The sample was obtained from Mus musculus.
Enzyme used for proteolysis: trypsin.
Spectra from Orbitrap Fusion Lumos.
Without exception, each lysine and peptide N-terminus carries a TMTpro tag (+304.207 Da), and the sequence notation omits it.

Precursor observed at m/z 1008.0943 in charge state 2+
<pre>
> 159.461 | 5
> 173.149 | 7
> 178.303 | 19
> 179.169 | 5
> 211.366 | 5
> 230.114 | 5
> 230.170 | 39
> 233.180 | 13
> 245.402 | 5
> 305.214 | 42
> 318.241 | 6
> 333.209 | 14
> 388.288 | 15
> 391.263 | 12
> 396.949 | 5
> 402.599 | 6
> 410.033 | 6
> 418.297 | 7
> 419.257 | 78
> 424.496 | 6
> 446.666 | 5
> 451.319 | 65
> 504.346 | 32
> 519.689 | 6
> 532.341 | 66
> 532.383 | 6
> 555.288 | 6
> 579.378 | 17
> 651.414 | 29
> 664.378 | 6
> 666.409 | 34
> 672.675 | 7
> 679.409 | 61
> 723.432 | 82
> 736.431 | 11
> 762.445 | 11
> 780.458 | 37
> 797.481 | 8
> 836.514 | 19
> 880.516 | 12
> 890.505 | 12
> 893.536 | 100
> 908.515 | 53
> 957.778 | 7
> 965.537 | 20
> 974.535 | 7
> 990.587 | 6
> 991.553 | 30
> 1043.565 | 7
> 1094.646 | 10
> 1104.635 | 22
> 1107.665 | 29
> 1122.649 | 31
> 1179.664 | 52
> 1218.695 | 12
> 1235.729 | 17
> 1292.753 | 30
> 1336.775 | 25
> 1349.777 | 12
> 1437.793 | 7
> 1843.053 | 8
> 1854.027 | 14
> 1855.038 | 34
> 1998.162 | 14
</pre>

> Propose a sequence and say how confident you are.
- NLFTQTLGLGSQK (99%)

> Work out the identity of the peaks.
451.32 is y1, 579.38 is y2, 666.41 is y3, 723.43 is y4, 836.51 is y5, 893.54 is y6, 1107.67 is y8, 1235.73 is y9, 1336.78 is y10, 419.26 is b1, 532.34 is b2, 679.41 is b3, 780.46 is b4, 908.52 is b5, 1122.65 is b7, 1179.66 is b8, 1292.75 is b9, 1349.78 is b10, 1218.70 is y9-NH3, 762.45 is b4-H2O, 890.51 is b5-H2O, 991.55 is b6-H2O, 1104.64 is b7-H2O, 391.26 is a1, 504.35 is a2, 651.41 is a3, 880.52 is a5, 1094.65 is a7, 230.11 is internal TQ, 305.21 is tag ion

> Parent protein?
NAD-dependent protein deacetylase sirtuin-2 (Sirt2, Q8VDQ8), residues 43 to 55.

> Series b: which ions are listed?
b1, b2, b3, b4, b5, b7, b8, b9 and b10.

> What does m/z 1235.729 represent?
You are looking at y9 at m/z 1235.729, which corresponds to the last 9 residues (QTLGLGSQK), charge 1+.

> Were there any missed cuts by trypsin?
None were missed.